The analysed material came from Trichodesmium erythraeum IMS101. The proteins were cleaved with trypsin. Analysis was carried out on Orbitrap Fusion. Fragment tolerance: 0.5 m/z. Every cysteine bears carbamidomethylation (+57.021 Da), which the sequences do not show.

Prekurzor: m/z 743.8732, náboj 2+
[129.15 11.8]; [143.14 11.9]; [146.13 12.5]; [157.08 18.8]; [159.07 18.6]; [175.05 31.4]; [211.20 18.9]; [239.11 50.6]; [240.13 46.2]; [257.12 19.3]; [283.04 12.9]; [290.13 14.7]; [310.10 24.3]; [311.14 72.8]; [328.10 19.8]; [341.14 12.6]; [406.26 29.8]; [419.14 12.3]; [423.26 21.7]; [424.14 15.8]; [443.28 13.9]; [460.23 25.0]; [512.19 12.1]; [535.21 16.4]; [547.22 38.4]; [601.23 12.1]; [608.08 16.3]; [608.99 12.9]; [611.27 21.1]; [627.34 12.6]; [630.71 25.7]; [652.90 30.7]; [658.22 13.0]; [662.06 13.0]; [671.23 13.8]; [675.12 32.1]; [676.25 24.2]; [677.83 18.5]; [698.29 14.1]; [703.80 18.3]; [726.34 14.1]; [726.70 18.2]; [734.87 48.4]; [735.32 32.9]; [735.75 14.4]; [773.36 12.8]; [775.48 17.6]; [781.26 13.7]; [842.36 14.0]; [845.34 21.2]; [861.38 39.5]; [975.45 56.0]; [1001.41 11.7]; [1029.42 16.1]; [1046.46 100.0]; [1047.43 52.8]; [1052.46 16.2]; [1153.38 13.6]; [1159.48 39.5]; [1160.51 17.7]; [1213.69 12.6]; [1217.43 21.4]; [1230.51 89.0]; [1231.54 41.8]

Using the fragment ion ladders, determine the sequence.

The precursor's neutral mass is 1485.732 Da, given m/z 743.8732 and charge 2+.

Starting from water plus a proton (19.018), the y series reads from the C-terminus:
y1 175.05: +156.03 = R
y2 290.13: +115.08 = D
y4 460.23: +170.10 = possibly A + V, or G + L/I
y5 547.22: +86.99 = S
y6 675.12: +127.90 = K/Q
y7 861.38: +186.26 = W
y8 975.45: +114.07 = N
y9 1046.46: +71.01 = A
y10 1159.48: +113.02 = L/I
y11 1230.51: +71.03 = A
Between the last y ion and the whole peptide (MH+): 256.23 = perhaps K/Q + K/Q

b ions: N-terminus first, starting mass one proton (1.007):
b2 257.12: +256.11 = perhaps K/Q + K/Q
b3 328.10: +70.98 = A
b5 512.19: +184.09 = possibly A + L/I, or P + S

Sequence with mass gaps: {256.11}ALANW(K/Q)S{170.10}DR. Mass does not tell L from I, so L stands for either.

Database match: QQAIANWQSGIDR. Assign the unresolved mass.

256.11 Da is QQ, whose residues add up to 256.117.
170.10 Da is GI, whose residues add up to 170.106.
The peptide's calculated mass is 1485.732 Da.

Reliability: 0.99
Fragment annotation: 157.08 y1-H2O; 159.07 imm W; 175.05 y1; 239.11 b2-H2O; 257.12 b2; 290.13 y2; 310.10 b3-H2O; 311.14 b3-NH3; 328.10 b3; 423.26 b4-H2O; 460.23 y4; 512.19 b5; 547.22 y5; 658.22 y6-NH3; 675.12 y6; 734.87 p-H2O²⁺; 861.38 y7; 975.45 y8; 1029.42 y9-NH3; 1046.46 y9; 1047.43 y9 isotope; 1159.48 y10; 1160.51 y10 isotope; 1230.51 y11; 1231.54 y11 isotope